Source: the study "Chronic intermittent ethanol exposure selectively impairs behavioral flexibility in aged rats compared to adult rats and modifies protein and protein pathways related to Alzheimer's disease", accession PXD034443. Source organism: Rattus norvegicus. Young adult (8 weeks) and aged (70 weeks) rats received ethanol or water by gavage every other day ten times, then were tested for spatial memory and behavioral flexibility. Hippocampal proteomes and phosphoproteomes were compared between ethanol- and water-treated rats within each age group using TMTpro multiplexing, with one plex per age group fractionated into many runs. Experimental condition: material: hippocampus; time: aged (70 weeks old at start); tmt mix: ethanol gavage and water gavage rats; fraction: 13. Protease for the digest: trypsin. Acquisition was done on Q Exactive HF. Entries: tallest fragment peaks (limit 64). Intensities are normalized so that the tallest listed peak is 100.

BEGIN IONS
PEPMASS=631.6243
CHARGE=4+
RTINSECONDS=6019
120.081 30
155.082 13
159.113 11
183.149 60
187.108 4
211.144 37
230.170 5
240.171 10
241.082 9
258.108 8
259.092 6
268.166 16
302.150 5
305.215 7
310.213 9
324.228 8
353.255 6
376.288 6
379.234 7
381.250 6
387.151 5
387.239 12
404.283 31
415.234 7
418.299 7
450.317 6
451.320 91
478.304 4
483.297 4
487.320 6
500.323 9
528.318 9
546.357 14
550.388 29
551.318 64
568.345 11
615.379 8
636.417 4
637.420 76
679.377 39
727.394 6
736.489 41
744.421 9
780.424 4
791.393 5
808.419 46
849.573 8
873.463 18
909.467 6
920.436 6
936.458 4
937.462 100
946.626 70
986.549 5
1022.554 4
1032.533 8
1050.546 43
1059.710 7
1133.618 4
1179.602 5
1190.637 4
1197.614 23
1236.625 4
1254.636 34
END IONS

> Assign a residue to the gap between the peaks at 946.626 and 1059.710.
The difference is 113.084, which corresponds to leucine or isoleucine (L/I), residue mass 113.084.

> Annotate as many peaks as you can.
| m/z | ion |
|---|---|
| 451.32 | y1 |
| 550.39 | y2 |
| 637.42 | y3 |
| 736.49 | y4 |
| 849.57 | y5 |
| 946.63 | y6 |
| 1059.71 | y7 |
| 404.28 | b1 |
| 551.32 | b2 |
| 679.38 | b3 |
| 808.42 | b4 |
| 937.46 | b5 |
| 1050.55 | b6 |
| 1197.61 | b7 |
| 1254.64 | b8 |
| 487.32 | b2-64 |
| 615.38 | b3-64 |
| 744.42 | b4-64 |
| 791.39 | b4-17 |
| 873.46 | b5-64 |
| 920.44 | b5-17 |
| 986.55 | b6-64 |
| 1032.53 | b6-18 |
| 1133.62 | b7-64 |
| 1179.60 | b7-18 |
| 1190.64 | b8-64 |
| 1236.63 | b8-18 |
| 376.29 | a1 |
| 780.42 | a4 |
| 909.47 | a5 |
| 1022.55 | a6 |
| 155.08 | int GP |
| 159.11 | int VS-28 |
| 183.15 | int PI-28 |
| 187.11 | int VS |
| 211.14 | int PI |
| 241.08 | int EE-18 |
| 258.11 | int QE |
| 259.09 | int EE |
| 268.17 | int GPI |
| 302.15 | int FGP |
| 310.21 | int PIV |
| 324.23 | int PIL |
| 381.25 | int GPIL |
| 387.15 | int QEE |
| 415.23 | int IFGP |
| 120.08 | imm. F |
| 305.22 | cleaved tag |

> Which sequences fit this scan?
[TMTpro]-VM[Oxidation]QEEIFGPILPIVSVK[TMTpro]
Probability correct: 99%

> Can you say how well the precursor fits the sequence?
Using the theoretical m/z of 631.6243, one obtains an error of +0.1 ppm.